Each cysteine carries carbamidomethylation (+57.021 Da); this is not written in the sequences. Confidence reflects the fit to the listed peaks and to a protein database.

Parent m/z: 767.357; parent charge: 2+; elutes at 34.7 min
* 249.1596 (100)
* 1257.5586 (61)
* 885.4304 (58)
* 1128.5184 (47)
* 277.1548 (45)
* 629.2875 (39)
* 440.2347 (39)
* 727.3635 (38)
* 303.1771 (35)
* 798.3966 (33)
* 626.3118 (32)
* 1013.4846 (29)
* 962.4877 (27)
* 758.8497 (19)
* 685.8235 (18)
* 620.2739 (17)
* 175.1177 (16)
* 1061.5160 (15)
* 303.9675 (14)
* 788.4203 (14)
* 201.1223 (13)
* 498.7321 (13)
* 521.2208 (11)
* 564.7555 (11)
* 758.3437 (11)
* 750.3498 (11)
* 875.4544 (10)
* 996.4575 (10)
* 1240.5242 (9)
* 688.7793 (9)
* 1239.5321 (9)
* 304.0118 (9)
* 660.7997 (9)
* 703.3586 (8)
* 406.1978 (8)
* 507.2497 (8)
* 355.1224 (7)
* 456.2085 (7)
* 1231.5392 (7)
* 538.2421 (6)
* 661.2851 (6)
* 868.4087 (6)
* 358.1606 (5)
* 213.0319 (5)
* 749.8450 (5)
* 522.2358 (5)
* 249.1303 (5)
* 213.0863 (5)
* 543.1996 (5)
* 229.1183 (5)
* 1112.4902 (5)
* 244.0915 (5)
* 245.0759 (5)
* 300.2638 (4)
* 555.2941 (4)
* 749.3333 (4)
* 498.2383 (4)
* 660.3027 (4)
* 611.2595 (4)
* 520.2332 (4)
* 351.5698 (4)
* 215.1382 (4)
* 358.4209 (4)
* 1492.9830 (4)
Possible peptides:
- YLEDQSATWHQR, 0.99
Mods: none | Monoisotopic mass: 1532.7008 Da | Protein match: Fetal and adult testis-expressed transcript protein homolog (FATE1, Q95LA0) | Location: 147-158 | Measured neutral mass: 1532.699 Da
Assignments: 175.1177 y_1 | 244.0915 internal DQ | 245.0759 internal ED | 249.1596 a_2 | 277.1548 b_2 | 303.1771 y_2 | 358.1606 internal LED | 406.1978 b_3 | 440.2347 y_3 | 498.2383 y_8-H2O++ | 498.7321 y_8-NH3++ | 507.2497 y_8++ | 521.2208 b_4 | 564.7555 y_9++ | 620.2739 y_10-H2O++ | 626.3118 y_4 | 629.2875 y_10++ | 685.8235 y_11++ | 727.3635 y_5 | 758.3437 prec-H2O++ | 758.8497 prec-NH3++ | 798.3966 y_6 | 868.4087 y_7-NH3 | 885.4304 y_7 | 996.4575 y_8-NH3 | 1013.4846 y_8 | 1128.5184 y_9 | 1231.5392 b_10 | 1239.5321 y_10-H2O | 1240.5242 y_10-NH3 | 1257.5586 y_10

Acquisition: The analysed material came from Bos taurus. Sample details: material: testes parenchyma. Enzymatic digestion was performed using trypsin. The mass spectrometer used was Q Exactive, with HCD as the fragmentation method.